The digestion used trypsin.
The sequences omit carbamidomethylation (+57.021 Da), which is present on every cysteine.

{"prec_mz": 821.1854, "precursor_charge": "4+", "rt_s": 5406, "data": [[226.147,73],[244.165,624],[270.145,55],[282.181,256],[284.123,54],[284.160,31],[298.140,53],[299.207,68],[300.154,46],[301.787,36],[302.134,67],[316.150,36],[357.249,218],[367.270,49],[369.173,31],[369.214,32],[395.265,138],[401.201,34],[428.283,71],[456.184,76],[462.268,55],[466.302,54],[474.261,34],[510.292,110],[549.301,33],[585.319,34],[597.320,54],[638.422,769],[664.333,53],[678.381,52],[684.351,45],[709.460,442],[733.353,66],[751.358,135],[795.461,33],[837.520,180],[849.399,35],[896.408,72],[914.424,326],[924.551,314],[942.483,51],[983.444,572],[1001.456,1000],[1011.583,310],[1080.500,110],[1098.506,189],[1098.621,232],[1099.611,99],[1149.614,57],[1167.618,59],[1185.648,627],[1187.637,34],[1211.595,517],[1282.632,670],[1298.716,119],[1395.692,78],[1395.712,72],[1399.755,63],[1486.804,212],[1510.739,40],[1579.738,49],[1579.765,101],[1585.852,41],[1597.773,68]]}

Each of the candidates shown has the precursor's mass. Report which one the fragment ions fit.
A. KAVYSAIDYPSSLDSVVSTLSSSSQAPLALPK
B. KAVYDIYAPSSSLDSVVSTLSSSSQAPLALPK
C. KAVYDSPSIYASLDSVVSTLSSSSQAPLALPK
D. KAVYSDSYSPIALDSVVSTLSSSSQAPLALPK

KAVYSDSYSPIALDSVVSTLSSSSQAPLALPK, option D. b and y ions that find a matching peak: 21 for A, 20 for B, 21 for C and 25 for D.

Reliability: almost certain
Ions assigned:
- y2, 244.165
- y3, 357.249
- y4, 428.283
- y6, 638.422
- y7, 709.460
- y8, 837.520
- y9, 924.551
- y10, 1011.583
- y11, 1098.621
- y12, 1185.648
- y13, 1298.716
- y15, 1486.804
- b3, 299.207
- b4, 462.268
- b5, 549.301
- b6, 664.333
- b7, 751.358
- b8, 914.424
- b9, 1001.456
- b10, 1098.506
- b11, 1211.595
- b12, 1282.632
- b13, 1395.712
- b14, 1510.739
- b15, 1597.773
- b3-NH3, 282.181
- b7-H2O, 733.353
- b8-H2O, 896.408
- b9-H2O, 983.444
- b10-H2O, 1080.500
- b15-H2O, 1579.765
- DSV-H2O internal, 284.123
- LDS-H2O internal, 298.140
- ALD internal, 300.154
- DSV internal, 302.134
- LDS internal, 316.150
- SPIA internal, 369.214
- PIAL internal, 395.265
- DSVV internal, 401.201
- PIALD internal, 510.292
- PIALDS internal, 597.320